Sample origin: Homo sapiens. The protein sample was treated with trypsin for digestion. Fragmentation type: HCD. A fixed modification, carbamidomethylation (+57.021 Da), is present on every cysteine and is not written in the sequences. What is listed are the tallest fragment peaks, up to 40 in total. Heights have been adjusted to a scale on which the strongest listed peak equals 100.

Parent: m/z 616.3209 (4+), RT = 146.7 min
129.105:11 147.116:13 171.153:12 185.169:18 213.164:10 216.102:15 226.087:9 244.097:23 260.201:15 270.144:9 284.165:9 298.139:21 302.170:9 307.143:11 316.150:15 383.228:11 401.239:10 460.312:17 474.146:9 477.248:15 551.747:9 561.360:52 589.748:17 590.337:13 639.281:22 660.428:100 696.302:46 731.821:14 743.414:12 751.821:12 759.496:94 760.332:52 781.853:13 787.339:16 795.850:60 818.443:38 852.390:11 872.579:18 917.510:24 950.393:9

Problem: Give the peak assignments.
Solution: 460.312 y4 | 561.360 y5 +T | 660.428 y6 +V | 759.496 y7 +V | 872.579 y8 +I | 474.146 b4 | 950.393 b8 | 589.748 b10^2 +PM | 639.281 b11^2 +V | 696.302 b12^2 +N | 731.821 b13^2 +A | 760.332 b14^2 +G | 795.850 b15^2 +A | 852.390 b16^2 +I | 751.821 b14-NH3^2 | 787.339 b15-NH3^2 | 302.170 internal TSL | 401.239 internal VTSL

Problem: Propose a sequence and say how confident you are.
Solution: NEDDKPHNPMVNAGAIVVTSLIK (confidence 0.99)

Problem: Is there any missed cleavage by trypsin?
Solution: Count: 0.

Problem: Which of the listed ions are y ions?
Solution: y4, y5, y6, y7 and y8.

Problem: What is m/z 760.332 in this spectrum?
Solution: Peak at m/z 760.332, assigned b14^2: the first 14 residues (NEDDKPHNPMVNAG), charge 2+.

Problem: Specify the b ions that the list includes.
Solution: b4, b8, b10, b11, b12, b13, b14, b15 and b16.